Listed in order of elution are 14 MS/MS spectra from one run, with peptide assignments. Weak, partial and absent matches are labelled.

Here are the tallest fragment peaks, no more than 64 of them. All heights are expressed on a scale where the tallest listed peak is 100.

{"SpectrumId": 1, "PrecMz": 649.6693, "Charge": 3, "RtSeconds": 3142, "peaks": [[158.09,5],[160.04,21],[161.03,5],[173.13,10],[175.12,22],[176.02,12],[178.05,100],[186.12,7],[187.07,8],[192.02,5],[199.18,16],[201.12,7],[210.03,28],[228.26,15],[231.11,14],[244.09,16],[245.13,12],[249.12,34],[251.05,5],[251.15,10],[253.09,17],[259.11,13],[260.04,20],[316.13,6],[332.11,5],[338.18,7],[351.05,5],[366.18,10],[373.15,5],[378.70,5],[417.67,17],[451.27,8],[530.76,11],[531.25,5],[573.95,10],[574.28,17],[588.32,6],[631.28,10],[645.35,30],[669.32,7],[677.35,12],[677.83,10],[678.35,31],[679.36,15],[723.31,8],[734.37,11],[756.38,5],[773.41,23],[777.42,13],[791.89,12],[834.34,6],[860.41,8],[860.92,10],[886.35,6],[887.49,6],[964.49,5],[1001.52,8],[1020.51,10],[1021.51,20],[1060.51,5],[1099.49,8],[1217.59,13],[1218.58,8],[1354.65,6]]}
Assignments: y1 = 175.12 | y2 = 338.18 | y3 = 451.27 | y4 = 588.32 | y5 = 645.35 | y6 = 773.41 | y8 = 1001.52 | y10 = 1217.59 | y11 = 1354.65 | y11^2 = 677.83 | y12^2 = 734.37 | y13^2 = 791.89 | y14^2 = 860.41 | y14^3 = 573.95 | b9 = 1060.51 | b9^2 = 530.76 | y1-17 = 158.09 | y6-17 = 756.38 | y6-17^2 = 378.70 | y11-17^2 = 669.32 | a2 = 199.18 | internal SED = 332.11 | internal LHD = 366.18 | y14^3 iso1 = 574.28
Candidate: LLHDIHSEDIQGHLYR via the M+1 peak
Posterior probability: 99%

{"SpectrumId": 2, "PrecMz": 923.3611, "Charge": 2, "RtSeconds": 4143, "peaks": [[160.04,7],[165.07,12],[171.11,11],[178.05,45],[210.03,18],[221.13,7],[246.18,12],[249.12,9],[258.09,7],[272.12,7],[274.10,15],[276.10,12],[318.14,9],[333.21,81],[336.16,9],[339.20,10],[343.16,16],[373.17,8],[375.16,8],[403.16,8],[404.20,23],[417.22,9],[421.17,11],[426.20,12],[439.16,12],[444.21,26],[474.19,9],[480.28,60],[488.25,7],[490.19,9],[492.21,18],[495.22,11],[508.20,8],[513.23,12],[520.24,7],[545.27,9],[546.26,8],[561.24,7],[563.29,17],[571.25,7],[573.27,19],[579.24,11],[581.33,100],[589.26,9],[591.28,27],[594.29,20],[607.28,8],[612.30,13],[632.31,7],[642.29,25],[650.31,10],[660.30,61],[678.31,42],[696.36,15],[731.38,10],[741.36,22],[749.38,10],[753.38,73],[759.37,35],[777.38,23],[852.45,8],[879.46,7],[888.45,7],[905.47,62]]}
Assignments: no assignments
Candidate: not identified

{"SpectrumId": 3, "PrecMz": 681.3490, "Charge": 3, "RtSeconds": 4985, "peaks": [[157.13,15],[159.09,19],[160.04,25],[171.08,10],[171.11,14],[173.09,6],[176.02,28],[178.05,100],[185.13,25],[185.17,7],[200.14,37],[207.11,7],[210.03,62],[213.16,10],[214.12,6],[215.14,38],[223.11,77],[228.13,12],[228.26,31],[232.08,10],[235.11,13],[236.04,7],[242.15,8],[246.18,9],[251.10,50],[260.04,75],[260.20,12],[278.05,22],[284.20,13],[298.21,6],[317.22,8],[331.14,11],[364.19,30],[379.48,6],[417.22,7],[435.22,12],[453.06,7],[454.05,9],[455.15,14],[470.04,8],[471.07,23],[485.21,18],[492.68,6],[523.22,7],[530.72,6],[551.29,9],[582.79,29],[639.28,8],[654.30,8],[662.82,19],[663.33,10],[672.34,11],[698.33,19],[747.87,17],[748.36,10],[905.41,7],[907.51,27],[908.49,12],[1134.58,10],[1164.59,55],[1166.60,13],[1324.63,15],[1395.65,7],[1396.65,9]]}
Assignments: y2 = 260.20 | y3 = 317.22 | y8 = 907.51 | y10 = 1164.59 | y10^2 = 582.79 | y11 = 1324.63 | y11^2 = 662.82 | y12 = 1395.65 | y12^2 = 698.33 | y13^2 = 747.87 | b2 = 251.10 | b3 = 364.19 | b4 = 435.22 | y11-17^2 = 654.30 | b4-18 = 417.22 | a2 = 223.11 | internal ALV = 284.20 | internal LAL = 298.21 | internal VAC(cam) = 331.14 | y12 iso1 = 1396.65
Candidate: SYLALVAC(cam)PC(cam)PH(cam)VAEGLK
Posterior probability: 60%
Competing matches: SYLALVAC(cam)PC(cam)PHVAE(cam)GLK (prob. 10%)

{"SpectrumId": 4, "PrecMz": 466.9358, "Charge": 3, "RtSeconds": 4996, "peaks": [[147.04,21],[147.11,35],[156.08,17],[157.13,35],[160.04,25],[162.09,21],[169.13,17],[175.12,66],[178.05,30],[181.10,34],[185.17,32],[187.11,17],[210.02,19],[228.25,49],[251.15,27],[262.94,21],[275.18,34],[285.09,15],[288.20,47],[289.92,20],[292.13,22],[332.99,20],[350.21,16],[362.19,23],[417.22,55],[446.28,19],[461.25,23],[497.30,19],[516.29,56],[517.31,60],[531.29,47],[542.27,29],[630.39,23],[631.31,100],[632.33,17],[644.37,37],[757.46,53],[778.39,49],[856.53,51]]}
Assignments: y1 = 175.12 | y2 = 288.20 | y4 = 531.29 | y5 = 644.37 | y6 = 757.46 | y7 = 856.53 | y8^2 = 497.30 | b2 = 292.13 | b4 = 542.27
Candidate: YQLHVLLNELR via the M+1 peak
Posterior probability: 99%

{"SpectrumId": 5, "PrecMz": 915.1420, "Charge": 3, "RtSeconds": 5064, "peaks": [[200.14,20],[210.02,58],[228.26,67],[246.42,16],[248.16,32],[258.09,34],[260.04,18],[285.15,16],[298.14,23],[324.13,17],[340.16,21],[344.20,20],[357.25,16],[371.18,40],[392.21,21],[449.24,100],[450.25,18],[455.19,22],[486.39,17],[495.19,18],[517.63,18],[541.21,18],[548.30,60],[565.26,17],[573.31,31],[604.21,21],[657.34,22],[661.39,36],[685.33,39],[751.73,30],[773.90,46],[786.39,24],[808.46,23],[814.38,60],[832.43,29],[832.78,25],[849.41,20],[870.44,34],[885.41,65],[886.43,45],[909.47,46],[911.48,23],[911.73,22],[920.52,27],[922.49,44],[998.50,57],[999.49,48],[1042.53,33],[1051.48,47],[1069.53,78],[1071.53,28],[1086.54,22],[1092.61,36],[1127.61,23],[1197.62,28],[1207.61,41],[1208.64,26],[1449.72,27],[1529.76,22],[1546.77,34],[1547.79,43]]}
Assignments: y2 = 248.16 | y4 = 392.21 | y5 = 449.24 | y6 = 548.30 | y7 = 661.39 | y8 = 808.46 | y9 = 922.49 | y11 = 1092.61 | y12 = 1207.61 | y14 = 1449.72 | y15 = 1546.77 | y15^2 = 773.90 | y23^3 = 832.43 | b5 = 685.33 | b6 = 814.38 | b7 = 885.41 | b8 = 998.50 | b9 = 1069.53 | b10 = 1197.62 | b16^2 = 911.48 | y15-17 = 1529.76 | b3-18 = 344.20 | p-17^3 = 909.47 | internal AK = 200.14 | internal GLN = 285.15 | internal EH(cam) = 324.13 | internal PNQ = 340.16 | internal PNQD = 455.19
Candidate: FTLEH(cam)EAIAKPNQDGLNFIVGGSTK
Posterior probability: 55%
Competing matches: FTLE(cam)HEAIAKPNQDGLNFIVGGSTK (prob. 10%)

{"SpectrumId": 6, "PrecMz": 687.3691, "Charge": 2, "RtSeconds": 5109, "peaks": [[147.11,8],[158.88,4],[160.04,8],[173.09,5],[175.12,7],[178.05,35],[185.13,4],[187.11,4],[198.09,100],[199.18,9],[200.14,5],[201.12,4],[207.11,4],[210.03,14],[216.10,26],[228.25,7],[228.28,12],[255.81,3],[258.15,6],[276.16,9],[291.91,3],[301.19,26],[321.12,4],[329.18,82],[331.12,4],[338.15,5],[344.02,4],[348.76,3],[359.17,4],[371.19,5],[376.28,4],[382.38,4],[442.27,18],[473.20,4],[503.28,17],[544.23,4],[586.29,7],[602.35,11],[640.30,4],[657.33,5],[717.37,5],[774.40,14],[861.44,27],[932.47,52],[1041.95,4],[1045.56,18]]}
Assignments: y1 = 147.11 | y2 = 276.16 | y4 = 503.28 | y5 = 602.35 | y6 = 717.37 | y7 = 774.40 | y8 = 861.44 | y9 = 932.47 | y10 = 1045.56 | b2 = 216.10 | b3 = 329.18 | b4 = 442.27 | y2-18 = 258.15 | b2-18 = 198.09 | a3 = 301.19 | internal AL = 185.13 | internal ASGD = 331.12
Candidate: (carb)-TALIASGDVNIEK
Posterior probability: 90%

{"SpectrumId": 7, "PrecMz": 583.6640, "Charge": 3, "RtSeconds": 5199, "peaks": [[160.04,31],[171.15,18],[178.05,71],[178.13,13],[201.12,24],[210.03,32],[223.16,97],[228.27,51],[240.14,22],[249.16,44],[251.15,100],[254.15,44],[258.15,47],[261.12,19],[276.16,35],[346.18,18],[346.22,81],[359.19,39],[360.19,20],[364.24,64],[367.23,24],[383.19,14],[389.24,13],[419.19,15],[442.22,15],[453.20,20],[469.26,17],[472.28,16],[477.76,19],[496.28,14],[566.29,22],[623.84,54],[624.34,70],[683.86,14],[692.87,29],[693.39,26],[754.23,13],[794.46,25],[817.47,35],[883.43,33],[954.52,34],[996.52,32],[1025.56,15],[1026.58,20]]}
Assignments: y2 = 276.16 | y3 = 389.24 | y7 = 817.47 | y8 = 954.52 | y8^2 = 477.76 | y9 = 1025.56 | y12^2 = 692.87 | b2 = 251.15 | b3 = 364.24 | b5 = 624.34 | b7 = 794.46 | b11^2 = 623.84 | y2-18 = 258.15 | y12-18^2 = 683.86 | b3-18 = 346.22 | a2 = 223.16 | internal SL = 201.12 | internal PY = 261.12 | internal PYV = 360.19
Candidate: HLLPYVAHSLDIIEK via the M+1 peak
Posterior probability: 99%

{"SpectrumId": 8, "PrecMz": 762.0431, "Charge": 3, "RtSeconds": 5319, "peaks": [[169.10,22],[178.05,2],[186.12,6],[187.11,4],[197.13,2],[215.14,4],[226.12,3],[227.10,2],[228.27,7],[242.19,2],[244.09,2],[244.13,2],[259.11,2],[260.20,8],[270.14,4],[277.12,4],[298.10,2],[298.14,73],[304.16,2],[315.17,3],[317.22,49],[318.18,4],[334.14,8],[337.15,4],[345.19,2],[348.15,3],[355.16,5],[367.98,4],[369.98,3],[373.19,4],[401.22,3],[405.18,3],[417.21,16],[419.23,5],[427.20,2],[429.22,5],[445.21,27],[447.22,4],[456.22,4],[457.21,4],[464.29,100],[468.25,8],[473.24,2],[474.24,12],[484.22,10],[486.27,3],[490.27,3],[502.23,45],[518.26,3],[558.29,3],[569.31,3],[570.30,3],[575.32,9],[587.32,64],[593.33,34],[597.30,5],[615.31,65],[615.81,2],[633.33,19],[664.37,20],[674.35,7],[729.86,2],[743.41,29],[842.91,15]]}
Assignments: y2 = 304.16 | y9^2 = 558.29 | y10^2 = 615.81 | y12^2 = 729.86 | y14^2 = 842.91 | a2 = 215.14
Candidate: ELENLPEIDDADLNRLEER via the M+1 peak
Posterior probability: 50%

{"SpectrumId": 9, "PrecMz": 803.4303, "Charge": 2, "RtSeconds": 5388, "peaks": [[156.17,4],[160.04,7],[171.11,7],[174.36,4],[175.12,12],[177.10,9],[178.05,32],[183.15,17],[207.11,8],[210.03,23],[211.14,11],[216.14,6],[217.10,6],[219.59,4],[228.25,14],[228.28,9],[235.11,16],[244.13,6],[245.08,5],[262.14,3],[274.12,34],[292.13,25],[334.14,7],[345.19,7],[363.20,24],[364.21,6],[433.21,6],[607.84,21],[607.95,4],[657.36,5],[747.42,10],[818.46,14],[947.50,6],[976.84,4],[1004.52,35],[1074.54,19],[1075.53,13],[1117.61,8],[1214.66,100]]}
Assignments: y1 = 175.12 | y6 = 747.42 | y7 = 818.46 | y8 = 947.50 | y9 = 1004.52 | y10 = 1117.61 | y11 = 1214.66 | y11^2 = 607.84 | y12^2 = 657.36 | b2 = 235.11 | b3 = 292.13 | b2-18 = 217.10 | b3-18 = 274.12 | a2 = 207.11 | internal LG = 171.11 | internal PL-28 = 183.15 | internal PL = 211.14 | internal SGV = 244.13
Candidate: FSGVPLGEAC(cam)TVVIR via the M+1 peak
Posterior probability: 99%

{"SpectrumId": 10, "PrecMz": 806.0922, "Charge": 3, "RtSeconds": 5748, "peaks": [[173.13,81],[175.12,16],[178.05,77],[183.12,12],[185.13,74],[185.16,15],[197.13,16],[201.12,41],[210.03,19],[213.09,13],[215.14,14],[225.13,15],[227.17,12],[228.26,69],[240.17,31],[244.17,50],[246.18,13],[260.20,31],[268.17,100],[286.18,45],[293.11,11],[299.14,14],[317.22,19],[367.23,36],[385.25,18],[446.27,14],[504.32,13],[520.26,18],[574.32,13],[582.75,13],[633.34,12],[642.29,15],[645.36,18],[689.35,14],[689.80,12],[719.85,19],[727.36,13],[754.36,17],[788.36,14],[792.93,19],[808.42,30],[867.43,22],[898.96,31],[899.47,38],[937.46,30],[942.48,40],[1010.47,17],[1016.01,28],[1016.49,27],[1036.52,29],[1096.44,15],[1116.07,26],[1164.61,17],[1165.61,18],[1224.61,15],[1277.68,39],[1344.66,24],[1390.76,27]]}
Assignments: y2 = 246.18 | y3 = 317.22 | y4 = 446.27 | y5 = 574.32 | y6 = 645.36 | y7 = 808.42 | y8 = 937.46 | y9 = 1036.52 | y10 = 1164.61 | y11 = 1277.68 | y12 = 1390.76 | y14^2 = 792.93 | y16^2 = 898.96 | y17^2 = 942.48 | y18^2 = 1016.01 | y20^2 = 1116.07 | b2 = 185.13 | b3 = 286.18 | b4 = 385.25 | b3-18 = 268.17 | b4-18 = 367.23 | internal TV-28 = 173.13 | internal IT-18 = 197.13 | internal TV = 201.12 | internal PD = 213.09 | internal IT = 215.14 | internal PDGHLL = 633.34 | y16^2 iso1 = 899.47 | y10 iso1 = 1165.61
Candidate: AITVFSPDGHLLQVEYAQEAVK via the M+1 peak
Posterior probability: 99%

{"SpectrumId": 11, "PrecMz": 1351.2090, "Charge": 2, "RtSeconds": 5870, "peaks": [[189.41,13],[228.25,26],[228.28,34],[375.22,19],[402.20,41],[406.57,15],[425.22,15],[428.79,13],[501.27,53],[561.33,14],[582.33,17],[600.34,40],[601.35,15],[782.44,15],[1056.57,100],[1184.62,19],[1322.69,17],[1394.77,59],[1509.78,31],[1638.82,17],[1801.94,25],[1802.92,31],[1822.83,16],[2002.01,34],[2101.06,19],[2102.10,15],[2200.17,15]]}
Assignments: y3 = 375.22 | y5 = 561.33 | y10 = 1056.57 | y11 = 1184.62 | y13 = 1394.77 | y14 = 1509.78 | y15 = 1638.82 | y18 = 2002.01 | y19 = 2101.06 | y20 = 2200.17 | b4 = 402.20 | b5 = 501.27 | b6 = 600.34 | b6-18 = 582.33 | internal PQQA = 425.22
Candidate: TTQAVVVSLYEDPIQPQQAASVVEK via the M+1 peak
Posterior probability: 90%

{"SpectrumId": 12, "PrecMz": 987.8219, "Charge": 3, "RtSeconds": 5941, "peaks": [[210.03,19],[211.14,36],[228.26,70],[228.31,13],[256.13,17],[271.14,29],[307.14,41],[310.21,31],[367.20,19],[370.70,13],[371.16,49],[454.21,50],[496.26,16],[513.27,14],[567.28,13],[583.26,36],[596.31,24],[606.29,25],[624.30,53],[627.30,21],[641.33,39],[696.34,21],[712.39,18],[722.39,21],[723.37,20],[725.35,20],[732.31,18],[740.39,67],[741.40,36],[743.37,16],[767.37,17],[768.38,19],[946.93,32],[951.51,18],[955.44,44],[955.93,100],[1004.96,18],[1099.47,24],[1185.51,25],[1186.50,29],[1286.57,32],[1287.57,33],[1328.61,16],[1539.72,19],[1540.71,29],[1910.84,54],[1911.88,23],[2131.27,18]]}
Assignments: y2 = 307.14 | y3 = 454.21 | y4 = 583.26 | y5 = 696.34 | y6 = 767.37 | y10 = 1185.51 | y11 = 1286.57 | y14 = 1539.72 | y18^2 = 955.44 | y19^2 = 1004.96 | b3 = 271.14 | b5 = 513.27 | b7 = 641.33 | b8 = 740.39 | y18-17^2 = 946.93 | b4-17 = 367.20 | b6-17 = 567.28 | b7-17 = 624.30 | b8-18 = 722.39 | b8-17 = 723.37 | internal PI = 211.14 | internal PGT = 256.13 | internal VPI = 310.21 | internal PGTD = 371.16 | y6 iso1 = 768.38 | y18^2 iso1 = 955.93 | y10 iso1 = 1186.50 | y11 iso1 = 1287.57 | y14 iso1 = 1540.71
Candidate: QAAIEAGVPIVPGTDGPVTSSDEAIEFC(cam)K via the M+3 peak
Posterior probability: 99%

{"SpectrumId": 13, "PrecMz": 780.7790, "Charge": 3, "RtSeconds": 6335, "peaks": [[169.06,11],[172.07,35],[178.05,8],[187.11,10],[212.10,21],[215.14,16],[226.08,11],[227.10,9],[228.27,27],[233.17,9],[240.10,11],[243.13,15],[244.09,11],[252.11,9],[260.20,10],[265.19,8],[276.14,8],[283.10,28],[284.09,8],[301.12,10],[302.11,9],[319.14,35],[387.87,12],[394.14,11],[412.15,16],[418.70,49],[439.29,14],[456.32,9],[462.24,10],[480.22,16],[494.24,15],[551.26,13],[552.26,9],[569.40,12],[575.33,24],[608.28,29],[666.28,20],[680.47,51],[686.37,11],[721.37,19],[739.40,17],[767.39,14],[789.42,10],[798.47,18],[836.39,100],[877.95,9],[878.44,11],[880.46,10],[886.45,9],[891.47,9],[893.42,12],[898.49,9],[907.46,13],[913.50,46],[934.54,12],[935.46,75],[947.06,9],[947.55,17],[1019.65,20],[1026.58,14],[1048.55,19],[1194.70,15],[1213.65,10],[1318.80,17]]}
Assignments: y2 = 260.20 | y6 = 680.47 | y9 = 1019.65 | y12 = 1318.80 | y18^2 = 947.06 | b2 = 172.07 | b3 = 319.14 | b3-17 = 302.11 | y18^2 iso1 = 947.55
Candidate: NGFQPVGAHLPTTPEIPPLILK via the M+1 peak
Posterior probability: 85%

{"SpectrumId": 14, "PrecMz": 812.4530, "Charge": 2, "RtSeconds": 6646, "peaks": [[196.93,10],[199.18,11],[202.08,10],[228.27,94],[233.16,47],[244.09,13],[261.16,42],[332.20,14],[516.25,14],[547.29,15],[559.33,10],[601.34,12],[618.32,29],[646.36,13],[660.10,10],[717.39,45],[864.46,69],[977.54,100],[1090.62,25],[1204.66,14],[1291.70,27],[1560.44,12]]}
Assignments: y5 = 547.29 | y6 = 618.32 | y7 = 717.39 | y8 = 864.46 | y9 = 977.54 | y10 = 1090.62 | y11 = 1204.66 | y12 = 1291.70 | b2 = 261.16 | b3 = 332.20 | b6 = 646.36 | b5-17 = 516.25 | a2 = 233.16 | internal SN = 202.08
Candidate: LFASNILFVASEVGR via the M+1 peak
Posterior probability: 99%

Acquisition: The biological material was derived from Temnothorax nylanderi. Haemolymph in ammonium bicarbonate, reduced (DTT), alkylated (iodoacetamide), LysC/trypsin digested, C18 StageTip; nanoLC 50 cm C18, 90 min gradient, Orbitrap Exploris 480 Top20 DDA with HCD. Proteolytic enzyme: trypsin. Fragmentation was done with HCD.